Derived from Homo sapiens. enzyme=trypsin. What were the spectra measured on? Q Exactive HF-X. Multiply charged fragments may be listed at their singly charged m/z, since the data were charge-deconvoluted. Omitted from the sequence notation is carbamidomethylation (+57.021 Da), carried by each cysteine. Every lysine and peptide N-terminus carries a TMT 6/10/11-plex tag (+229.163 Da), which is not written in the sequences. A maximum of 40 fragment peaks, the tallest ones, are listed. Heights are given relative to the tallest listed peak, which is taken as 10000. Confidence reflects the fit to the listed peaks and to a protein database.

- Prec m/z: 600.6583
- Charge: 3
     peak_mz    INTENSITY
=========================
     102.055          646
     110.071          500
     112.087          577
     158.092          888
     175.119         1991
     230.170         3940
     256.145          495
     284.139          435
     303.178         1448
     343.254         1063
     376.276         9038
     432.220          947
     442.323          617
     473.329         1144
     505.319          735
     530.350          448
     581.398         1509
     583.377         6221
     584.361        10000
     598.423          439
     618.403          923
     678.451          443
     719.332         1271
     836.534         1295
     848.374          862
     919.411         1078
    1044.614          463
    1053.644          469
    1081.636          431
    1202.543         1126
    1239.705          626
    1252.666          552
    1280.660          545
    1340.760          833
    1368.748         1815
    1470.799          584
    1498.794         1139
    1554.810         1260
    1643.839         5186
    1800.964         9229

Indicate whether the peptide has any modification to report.
Modifications to report: none.

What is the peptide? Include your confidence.
#1 IVRPWAEGTEEGAR	high, 99%

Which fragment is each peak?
{"230.170": "intact tag", "175.119": "y1", "1368.748": "b10", "581.398": "b3-NH3", "303.178": "y3", "719.332": "y7", "1554.810": "b12", "1202.543": "y11", "919.411": "y9", "343.254": "b1", "432.220": "y4", "158.092": "y1-NH3", "848.374": "y8", "1340.760": "a10", "102.055": "immonium E", "1239.705": "b9", "442.323": "b2", "112.087": "immonium R-NH3", "1053.644": "a7", "678.451": "b4-NH3", "598.423": "b3", "1081.636": "b7"}

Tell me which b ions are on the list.
b1, b2, b3, b7, b9, b10 and b12.

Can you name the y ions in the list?
y1, y3, y4, y7, y8, y9 and y11.